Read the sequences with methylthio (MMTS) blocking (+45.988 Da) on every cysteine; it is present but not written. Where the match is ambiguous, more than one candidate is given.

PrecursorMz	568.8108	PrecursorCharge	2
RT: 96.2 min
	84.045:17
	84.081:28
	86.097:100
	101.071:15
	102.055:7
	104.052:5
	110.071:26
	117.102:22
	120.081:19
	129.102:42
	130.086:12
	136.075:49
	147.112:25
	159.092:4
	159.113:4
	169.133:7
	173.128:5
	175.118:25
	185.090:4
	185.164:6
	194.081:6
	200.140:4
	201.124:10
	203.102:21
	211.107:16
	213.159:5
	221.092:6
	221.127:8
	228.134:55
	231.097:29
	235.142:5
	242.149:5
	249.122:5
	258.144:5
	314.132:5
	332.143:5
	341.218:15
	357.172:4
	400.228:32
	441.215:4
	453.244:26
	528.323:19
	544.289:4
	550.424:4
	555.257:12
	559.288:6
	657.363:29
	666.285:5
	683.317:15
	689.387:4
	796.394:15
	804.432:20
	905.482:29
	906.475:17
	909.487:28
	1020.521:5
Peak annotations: 147.112 y(1); 441.215 y(3); 555.257 y(4); 683.317 y(5); 796.394 y(6); 909.487 y(7); 228.134 b(2); 341.218 b(3); 129.102 y(1)-H2O; 130.086 y(1)-NH3; 666.285 y(5)-NH3; 1020.521 y(8)-NH3; 211.107 b(2)-NH3; 200.140 a(2); 242.149 int. QL; 84.045 immonium Q-NH3; 84.081 immonium K-NH3; 86.097 immonium L/I; 101.071 immonium Q; 104.052 immonium M; 136.075 immonium Y
Peptide candidates:
1. VQLIQNYMK | 0.99
PTMs: none; Elemental formula: C51H85N13O14S; Matched intensity: 52%; Bonds covered: 6 of 8; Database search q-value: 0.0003; Protein match: Protein THP3 (THP3, Q12049); Observed mass: 1135.607 Da

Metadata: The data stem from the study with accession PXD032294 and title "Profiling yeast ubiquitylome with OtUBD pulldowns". The sample was obtained from Saccharomyces cerevisiae. Recorded for this sample: material: whole cell lysate, affinity pulldown eluate; medium: YPD; time: mid-exponential phase. Protein digestion was performed with trypsin. Measurements were performed with Q Exactive as the instrument.